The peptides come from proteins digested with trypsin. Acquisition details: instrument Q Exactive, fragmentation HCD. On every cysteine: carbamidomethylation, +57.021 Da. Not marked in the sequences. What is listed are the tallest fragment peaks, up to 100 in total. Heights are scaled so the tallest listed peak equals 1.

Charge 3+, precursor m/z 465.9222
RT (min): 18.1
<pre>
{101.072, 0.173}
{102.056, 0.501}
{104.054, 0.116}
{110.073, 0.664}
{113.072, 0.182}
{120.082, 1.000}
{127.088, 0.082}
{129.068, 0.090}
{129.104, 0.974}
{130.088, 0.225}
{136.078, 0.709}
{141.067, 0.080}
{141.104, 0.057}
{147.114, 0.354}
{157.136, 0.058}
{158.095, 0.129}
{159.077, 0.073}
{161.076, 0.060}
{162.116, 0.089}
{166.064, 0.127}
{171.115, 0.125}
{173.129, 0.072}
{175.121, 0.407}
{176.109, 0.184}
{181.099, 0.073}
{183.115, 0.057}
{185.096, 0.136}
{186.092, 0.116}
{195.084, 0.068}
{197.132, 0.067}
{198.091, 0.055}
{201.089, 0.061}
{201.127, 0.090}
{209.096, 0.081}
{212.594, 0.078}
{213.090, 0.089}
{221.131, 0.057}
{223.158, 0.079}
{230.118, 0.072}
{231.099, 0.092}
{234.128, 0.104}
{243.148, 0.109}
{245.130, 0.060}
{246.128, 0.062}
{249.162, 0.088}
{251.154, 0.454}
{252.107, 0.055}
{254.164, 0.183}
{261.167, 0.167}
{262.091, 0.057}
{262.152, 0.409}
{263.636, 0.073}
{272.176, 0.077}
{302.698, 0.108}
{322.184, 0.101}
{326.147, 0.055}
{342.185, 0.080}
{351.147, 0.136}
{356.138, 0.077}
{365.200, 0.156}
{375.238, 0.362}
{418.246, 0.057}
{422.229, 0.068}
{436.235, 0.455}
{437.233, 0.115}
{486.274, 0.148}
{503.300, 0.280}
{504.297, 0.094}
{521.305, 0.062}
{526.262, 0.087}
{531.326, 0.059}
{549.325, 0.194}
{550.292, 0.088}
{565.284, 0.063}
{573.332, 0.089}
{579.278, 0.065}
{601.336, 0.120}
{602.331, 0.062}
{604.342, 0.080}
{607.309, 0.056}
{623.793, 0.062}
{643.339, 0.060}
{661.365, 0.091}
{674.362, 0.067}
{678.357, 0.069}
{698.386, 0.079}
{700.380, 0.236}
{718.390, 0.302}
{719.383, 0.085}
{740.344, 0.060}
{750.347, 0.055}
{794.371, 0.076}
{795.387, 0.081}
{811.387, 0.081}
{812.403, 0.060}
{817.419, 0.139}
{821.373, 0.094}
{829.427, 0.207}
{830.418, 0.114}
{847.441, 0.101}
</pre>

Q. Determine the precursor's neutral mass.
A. Evaluating 3 × (m/z − 1.00728) gives 1394.745 Da.

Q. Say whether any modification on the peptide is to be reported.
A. Negative.

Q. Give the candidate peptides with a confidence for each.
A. LHNAIEGGTQLSR (secure)

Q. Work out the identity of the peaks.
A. 101.072 = imm(Q), 102.056 = imm(E), 110.073 = imm(H), 158.095 = y1-NH3, 175.121 = y1, 223.158 = a2, 243.148 = y4-H2O²⁺, 245.130 = y2-NH3, 251.154 = b2, 262.152 = y2, 322.184 = y6-H2O²⁺, 365.200 = b3, 375.238 = y3, 436.235 = b4, 486.274 = y4-NH3, 503.300 = y4, 549.325 = b5, 604.342 = y5, 661.365 = y6, 678.357 = b6, 700.380 = y7-H2O, 718.390 = y7, 829.427 = y8-H2O, 830.418 = y8-NH3, 847.441 = y8

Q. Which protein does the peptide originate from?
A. H/ACA ribonucleoprotein complex subunit DKC1 (DKC1, O60832), residues 159 to 171.

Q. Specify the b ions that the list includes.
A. b2, b3, b4, b5 and b6.

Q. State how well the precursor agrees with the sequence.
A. By calculation the m/z is 465.9162, which means an error of +13.0 ppm.